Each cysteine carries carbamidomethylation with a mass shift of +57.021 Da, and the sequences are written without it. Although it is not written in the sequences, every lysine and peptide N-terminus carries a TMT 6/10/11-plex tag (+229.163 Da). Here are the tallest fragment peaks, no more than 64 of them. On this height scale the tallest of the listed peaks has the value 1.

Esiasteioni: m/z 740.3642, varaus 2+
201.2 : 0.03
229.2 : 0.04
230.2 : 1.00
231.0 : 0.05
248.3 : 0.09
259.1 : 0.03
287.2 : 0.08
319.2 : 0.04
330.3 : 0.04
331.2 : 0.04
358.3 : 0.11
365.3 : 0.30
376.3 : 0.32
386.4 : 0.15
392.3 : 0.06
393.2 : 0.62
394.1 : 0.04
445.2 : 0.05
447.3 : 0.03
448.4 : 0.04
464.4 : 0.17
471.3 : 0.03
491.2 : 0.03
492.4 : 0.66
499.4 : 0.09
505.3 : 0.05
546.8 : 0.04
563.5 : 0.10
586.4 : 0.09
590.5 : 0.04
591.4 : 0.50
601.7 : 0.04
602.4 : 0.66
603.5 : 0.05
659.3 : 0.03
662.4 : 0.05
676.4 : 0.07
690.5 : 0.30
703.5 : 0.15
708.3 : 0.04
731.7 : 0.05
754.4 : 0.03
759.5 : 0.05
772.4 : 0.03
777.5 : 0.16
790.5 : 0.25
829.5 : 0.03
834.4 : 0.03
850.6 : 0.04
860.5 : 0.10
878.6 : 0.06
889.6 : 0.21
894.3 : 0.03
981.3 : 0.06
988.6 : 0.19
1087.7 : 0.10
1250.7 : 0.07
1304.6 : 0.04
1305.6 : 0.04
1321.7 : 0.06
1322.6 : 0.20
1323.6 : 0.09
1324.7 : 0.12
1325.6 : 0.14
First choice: GVISWGSGCGDR (90%)
Chemical formula: C59[13C]4H99N18[15N]O20S; Calculated mass: 1478.7139 Da; Bonds covered: 6 of 11; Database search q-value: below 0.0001; Protein: Coagulation factor XII (F12, Q80YC5); Position in protein: 564-575; Stretches of unproven order: S7-R12
Peak identities:
259.1,a1
287.2,b1
330.3,y3-NH3
358.3,a2
386.4,b2
471.3,a3
491.2,y9 2+
499.4,b3
586.4,b4
708.3,y7
754.4,b5-H2O
772.4,b5
829.5,b6
894.3,y8
981.3,y9

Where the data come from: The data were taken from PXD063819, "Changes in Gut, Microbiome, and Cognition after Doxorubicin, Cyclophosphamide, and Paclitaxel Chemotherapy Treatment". This sample is of Mus musculus origin. Digestion was done with trypsin. The instrument used was Orbitrap Eclipse. The fragment scans are low resolution (about ±0.5 m/z).